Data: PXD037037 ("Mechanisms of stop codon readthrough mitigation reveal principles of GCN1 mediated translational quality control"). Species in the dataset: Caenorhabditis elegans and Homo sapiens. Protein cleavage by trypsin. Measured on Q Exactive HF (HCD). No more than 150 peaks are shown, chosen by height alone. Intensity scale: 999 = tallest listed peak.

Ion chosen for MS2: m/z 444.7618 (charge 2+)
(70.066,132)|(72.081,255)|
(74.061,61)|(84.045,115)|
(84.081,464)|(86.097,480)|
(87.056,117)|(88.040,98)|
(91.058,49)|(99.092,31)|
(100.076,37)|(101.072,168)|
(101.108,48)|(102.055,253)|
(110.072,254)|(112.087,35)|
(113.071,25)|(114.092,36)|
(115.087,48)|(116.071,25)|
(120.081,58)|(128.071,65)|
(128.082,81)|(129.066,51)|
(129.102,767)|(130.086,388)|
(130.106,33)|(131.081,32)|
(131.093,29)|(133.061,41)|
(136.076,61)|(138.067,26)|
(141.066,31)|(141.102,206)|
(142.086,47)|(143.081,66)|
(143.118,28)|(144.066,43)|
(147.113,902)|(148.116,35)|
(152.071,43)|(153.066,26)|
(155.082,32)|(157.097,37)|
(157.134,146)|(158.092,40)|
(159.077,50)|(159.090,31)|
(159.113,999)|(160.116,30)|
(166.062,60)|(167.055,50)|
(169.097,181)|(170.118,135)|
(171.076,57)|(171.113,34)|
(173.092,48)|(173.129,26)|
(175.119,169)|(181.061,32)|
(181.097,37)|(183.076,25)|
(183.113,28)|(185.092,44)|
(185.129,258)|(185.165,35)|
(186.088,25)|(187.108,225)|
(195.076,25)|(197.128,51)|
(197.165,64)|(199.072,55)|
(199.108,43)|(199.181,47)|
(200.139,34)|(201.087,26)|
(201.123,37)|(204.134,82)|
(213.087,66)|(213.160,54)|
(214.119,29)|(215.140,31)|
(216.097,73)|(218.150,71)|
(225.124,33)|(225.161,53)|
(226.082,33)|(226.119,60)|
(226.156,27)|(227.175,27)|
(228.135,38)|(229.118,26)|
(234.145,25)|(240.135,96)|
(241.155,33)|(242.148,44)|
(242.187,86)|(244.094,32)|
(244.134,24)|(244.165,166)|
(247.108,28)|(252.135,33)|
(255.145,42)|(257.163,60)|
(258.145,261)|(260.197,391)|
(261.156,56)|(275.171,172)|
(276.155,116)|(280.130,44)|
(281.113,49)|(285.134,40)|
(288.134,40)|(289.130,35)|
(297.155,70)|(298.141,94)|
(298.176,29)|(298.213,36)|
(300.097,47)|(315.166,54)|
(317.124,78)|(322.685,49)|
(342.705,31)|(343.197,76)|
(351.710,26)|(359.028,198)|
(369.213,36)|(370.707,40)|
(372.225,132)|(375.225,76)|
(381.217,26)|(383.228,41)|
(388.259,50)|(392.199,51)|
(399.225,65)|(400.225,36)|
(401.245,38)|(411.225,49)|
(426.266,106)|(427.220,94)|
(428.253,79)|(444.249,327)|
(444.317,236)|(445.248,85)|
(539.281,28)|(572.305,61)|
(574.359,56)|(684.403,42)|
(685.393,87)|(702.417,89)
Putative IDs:
* VSQKELGK	highly likely
Molecular formula: C38H69N11O13
Precursor mass error: +1.6 ppm
Matched intensity: 43%
Backbone bonds with an ion: 5 of 7
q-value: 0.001
Order not shown by the fragments: V1-S2, K4-E5
What each peak is: 147.113: y1, 204.134: y2, 574.359: y5, 702.417: y6, 351.710: y6++, 187.108: b2, 315.166: b3, 572.305: b5, 685.393: b6, 343.197: b6++, 129.102: y1-H2O, 130.086: y1-NH3, 428.253: y4-H2O, 684.403: y6-H2O, 342.705: y6-H2O++, 169.097: b2-H2O, 297.155: b3-H2O, 298.141: b3-NH3, 159.113: a2, 72.081: Imm-V, 84.045: Imm-E-H2O, 84.081: Imm-K-NH3, 86.097: Imm-L/I, 101.072: Imm-Q, 101.108: Imm-K, 102.055: Imm-E, 130.106: y1-H2O M+1, 148.116: y1 M+1, 160.116: a2 M+1